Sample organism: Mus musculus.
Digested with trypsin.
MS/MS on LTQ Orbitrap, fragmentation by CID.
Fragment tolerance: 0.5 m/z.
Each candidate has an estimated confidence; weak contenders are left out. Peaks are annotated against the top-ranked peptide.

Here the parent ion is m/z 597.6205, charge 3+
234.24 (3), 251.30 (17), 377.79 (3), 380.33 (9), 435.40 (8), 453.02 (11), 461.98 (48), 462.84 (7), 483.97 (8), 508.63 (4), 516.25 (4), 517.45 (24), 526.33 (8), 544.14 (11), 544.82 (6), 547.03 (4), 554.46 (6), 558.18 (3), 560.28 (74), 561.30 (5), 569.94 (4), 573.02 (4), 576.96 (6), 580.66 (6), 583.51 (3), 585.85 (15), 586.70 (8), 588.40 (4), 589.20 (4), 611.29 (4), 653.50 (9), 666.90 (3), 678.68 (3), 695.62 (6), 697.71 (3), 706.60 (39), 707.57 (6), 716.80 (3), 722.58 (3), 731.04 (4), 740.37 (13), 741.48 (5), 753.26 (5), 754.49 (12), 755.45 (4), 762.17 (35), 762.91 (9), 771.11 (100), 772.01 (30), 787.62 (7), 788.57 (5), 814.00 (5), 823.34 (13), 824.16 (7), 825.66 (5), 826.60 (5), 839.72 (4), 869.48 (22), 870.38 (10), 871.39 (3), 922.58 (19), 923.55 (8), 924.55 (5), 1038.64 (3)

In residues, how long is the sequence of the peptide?
It has 15 residues.

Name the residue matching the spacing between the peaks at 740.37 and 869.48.
The residue mass of glutamate (E) is 129.04, which matches the gap of 129.11.

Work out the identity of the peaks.
- 380.33: b(3)-H2O
- 435.40: y(7) 2+
- 453.02: b(8)-H2O 2+
- 461.98: b(8) 2+
- 483.97: y(8) 2+
- 517.45: b(9)-H2O 2+
- 560.28: y(5)-NH3
- 561.30: y(5)-NH3 isotope
- 740.37: y(6)
- 741.48: y(6) isotope
- 823.34: b(14) 2+
- 869.48: y(7)
- 870.38: y(7) isotope
- 922.58: b(8)
- 923.55: b(8) isotope

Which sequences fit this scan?
AYYKPDSPEYKAAC(+57.02)K
Confidence: almost certain, 98%

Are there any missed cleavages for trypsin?
The peptide has 1, after K11.

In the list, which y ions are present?
y6, y7 and y8.